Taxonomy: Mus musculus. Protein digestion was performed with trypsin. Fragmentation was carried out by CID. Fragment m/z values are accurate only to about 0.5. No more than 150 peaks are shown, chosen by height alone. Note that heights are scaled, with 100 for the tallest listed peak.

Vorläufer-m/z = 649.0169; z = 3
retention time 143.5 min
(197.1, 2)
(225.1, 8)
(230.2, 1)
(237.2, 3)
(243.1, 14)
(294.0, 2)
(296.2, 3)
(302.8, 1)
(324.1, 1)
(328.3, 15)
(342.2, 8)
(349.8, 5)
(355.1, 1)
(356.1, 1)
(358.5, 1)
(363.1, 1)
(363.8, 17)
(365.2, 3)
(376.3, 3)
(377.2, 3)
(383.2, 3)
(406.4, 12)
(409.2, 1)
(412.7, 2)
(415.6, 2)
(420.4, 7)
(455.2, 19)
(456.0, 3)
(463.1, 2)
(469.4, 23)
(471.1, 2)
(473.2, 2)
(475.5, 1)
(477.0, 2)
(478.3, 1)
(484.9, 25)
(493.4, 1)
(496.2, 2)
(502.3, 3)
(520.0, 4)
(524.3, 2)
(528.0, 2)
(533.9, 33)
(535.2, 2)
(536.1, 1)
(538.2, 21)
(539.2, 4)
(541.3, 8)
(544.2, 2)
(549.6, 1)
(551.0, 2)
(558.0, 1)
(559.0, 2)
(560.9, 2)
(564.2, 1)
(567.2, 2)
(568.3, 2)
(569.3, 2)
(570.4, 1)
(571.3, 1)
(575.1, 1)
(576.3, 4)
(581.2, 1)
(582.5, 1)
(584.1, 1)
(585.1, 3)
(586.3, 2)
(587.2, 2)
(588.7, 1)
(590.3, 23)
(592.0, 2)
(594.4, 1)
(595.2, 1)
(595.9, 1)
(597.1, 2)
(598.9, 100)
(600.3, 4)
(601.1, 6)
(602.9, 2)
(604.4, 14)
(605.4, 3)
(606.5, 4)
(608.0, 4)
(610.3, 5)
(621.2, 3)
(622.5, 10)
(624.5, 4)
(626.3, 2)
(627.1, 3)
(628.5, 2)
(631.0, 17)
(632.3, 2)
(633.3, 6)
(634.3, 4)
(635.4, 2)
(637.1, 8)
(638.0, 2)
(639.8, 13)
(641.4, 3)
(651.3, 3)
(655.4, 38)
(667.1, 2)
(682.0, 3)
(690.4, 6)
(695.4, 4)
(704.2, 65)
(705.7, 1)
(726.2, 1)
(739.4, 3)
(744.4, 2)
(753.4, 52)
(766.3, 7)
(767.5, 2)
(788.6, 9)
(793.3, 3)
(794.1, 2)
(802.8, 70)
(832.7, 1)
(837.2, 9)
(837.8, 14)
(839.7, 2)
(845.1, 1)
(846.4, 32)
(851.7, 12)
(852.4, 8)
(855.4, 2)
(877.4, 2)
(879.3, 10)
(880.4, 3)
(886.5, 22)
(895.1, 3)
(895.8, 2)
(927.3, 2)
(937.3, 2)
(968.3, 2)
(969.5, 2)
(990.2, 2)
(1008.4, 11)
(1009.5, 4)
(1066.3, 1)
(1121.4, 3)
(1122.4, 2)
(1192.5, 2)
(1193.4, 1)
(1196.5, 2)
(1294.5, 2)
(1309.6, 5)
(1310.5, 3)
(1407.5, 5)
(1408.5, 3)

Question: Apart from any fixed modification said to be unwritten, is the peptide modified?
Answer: Yes, it bears a TMT 6/10/11-plex tag on the N-terminus and phosphorylation on S4.

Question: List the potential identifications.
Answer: [+229.1629]-SRLS[+79.9663]AIEIDIPVVSH [fairly confident, 85%]; else [+229.1629]-S[+79.9663]RLSAIEIDIPVVSH [doubtful, 15%]

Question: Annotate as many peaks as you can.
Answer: 598.9 -> b9-H3PO4++ | 802.8 -> b12++ or b13-H3PO4++ | 704.2 -> b10++ or b11-H3PO4++ | 753.4 -> b4 or b12-H3PO4++ | 655.4 -> b4-H3PO4 or b10-H3PO4++ | 533.9 -> b7++ | 846.4 -> b14-H3PO4++ | 484.9 -> b7-H3PO4++ | 469.4 -> b6++ | 590.3 -> b8++ | 886.5 -> b14-H2O++ | 538.2 -> y5 | 455.2 -> b2-H2O | 363.8 -> b5-H3PO4++ | 328.3 -> b4-H3PO4++ | 243.1 -> y2 | 851.7 -> b13++ | 1008.4 -> y9 | 879.3 -> y8 | 225.1 -> y2-H2O | 342.2 -> y3 | 541.3 -> b8-H3PO4++ | 420.4 -> b6-H3PO4++ | 633.3 -> y6-H2O | 539.2 -> y5 M+1 | 1009.5 -> y9 M+1 | 651.3 -> y6 | 880.4 -> y8 M+1 | 1294.5 -> b9 | 1192.5 -> y11 | 1196.5 -> b9-H3PO4 | 1193.4 -> y11 M+1

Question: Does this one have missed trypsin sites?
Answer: Missed sites: 1, after R2.